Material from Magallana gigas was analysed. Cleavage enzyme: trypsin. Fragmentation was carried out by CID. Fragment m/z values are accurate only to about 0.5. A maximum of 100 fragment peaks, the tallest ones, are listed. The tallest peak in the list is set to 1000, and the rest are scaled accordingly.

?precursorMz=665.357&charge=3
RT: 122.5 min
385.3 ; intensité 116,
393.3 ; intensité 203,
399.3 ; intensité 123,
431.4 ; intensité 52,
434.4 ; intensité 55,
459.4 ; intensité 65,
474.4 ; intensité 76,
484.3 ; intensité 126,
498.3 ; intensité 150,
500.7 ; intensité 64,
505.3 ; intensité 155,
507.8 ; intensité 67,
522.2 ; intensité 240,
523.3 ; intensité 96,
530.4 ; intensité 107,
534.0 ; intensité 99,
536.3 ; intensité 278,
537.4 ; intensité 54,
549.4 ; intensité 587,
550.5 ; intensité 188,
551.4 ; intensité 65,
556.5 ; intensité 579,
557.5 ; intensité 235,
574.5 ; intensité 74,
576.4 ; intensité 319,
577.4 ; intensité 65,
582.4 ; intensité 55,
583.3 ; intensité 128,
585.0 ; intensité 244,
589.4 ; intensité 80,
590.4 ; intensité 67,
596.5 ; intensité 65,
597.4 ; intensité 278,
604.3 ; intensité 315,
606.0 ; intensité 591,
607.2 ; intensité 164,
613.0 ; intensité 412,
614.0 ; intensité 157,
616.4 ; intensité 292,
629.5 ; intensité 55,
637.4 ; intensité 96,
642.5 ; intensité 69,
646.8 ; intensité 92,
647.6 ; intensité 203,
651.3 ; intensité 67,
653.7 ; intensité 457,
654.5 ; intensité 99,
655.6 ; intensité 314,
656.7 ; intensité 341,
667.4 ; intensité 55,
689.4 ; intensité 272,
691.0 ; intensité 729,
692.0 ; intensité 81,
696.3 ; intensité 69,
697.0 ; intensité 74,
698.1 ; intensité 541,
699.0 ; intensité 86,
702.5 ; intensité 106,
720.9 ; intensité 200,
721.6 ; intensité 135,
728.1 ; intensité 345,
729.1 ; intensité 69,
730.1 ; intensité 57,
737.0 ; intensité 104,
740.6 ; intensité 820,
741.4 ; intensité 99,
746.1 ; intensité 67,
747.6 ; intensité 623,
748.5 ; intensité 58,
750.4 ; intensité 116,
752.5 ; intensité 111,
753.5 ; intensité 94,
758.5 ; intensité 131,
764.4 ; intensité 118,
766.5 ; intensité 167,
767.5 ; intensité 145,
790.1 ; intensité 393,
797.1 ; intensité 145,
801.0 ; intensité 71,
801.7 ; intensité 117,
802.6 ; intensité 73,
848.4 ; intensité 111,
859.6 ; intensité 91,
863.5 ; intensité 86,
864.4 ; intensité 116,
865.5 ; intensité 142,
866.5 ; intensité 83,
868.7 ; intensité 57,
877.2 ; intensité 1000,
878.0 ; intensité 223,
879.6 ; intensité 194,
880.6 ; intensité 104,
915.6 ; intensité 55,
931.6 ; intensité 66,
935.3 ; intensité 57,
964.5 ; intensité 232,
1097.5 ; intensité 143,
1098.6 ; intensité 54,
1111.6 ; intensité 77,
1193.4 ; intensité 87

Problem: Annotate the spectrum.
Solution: [(500.7, "y(8)(2+)"), (522.2, "y(4)"), (523.3, "y(4) M+1"), (549.4, "y(9)(2+)"), (606.0, "y(10)(2+)"), (637.4, "y(5)"), (655.6, "y(11)(2+)"), (667.4, "b(6)-H2O"), (691.0, "y(12)(2+)"), (728.1, "b(13)-H2O(2+)"), (737.0, "b(13)(2+)"), (740.6, "y(13)(2+)"), (750.4, "y(6)"), (766.5, "b(7)-H2O"), (790.1, "y(14)(2+)"), (863.5, "y(7)"), (877.2, "y(15)(2+)"), (1097.5, "y(9)"), (1098.6, "y(9) M+1")]

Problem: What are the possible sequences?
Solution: QLC[+71.0371]VVAVLPHILDC[+57.0215]QSK
Reliability: 90%